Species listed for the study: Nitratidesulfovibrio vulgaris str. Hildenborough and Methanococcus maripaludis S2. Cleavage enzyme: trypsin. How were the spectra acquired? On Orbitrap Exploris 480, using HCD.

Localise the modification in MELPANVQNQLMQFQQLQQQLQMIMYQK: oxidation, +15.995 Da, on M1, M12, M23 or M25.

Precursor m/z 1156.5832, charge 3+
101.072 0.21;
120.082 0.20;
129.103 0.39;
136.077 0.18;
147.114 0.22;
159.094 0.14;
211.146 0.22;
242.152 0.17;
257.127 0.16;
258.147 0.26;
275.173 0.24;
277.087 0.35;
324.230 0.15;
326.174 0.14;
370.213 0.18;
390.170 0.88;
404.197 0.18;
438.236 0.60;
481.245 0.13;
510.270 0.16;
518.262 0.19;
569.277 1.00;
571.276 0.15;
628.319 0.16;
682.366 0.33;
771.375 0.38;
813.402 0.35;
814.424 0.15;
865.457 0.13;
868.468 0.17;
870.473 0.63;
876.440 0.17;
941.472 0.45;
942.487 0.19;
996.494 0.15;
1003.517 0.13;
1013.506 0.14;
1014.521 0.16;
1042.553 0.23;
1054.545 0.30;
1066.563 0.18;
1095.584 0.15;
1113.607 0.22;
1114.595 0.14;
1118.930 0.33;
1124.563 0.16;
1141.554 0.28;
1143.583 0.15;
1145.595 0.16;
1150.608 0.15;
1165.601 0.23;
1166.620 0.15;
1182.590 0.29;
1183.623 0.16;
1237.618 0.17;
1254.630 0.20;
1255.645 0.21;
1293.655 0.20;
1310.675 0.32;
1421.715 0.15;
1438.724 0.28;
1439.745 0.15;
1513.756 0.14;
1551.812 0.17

The modification is placed on M1, which gives M(ox)ELPANVQNQLMQFQQLQQQLQMIMYQK. The modification must be on M1, not on M12, to fit b2 at 277.087, b3 at 390.170 and b7 at 771.375. Agreement with b3 at 390.170, b7 at 771.375 and y7 at 941.472 is found for M1 but not for M23. It is M1, and not M25, that fits b3 at 390.170, y4 at 569.277 and y7 at 941.472.

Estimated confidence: 99%
Peak identities: 101.072 immonium Q, 120.082 immonium F, 129.103 y1-H2O, 136.077 immonium Y, 147.114 y1, 211.146 int. LP, 242.152 int. QL, 257.127 int. QQ, 258.147 y2-NH3, 275.173 y2, 277.087 b2, 326.174 b3-CH4SO, 370.213 int. QQL, 390.170 b3, 404.197 int. QFQ, 438.236 y3, 510.270 int. PANVQ, 569.277 y4, 682.366 y5, 771.375 b7, 813.402 y6, 941.472 y7, 1054.545 y8, 1141.554 b10, 1165.601 y9-NH3, 1182.590 y9, 1254.630 b11, 1255.645 b11 isotope, 1293.655 y10-NH3, 1310.675 y10, 1421.715 y11-NH3, 1438.724 y11, 1551.812 y12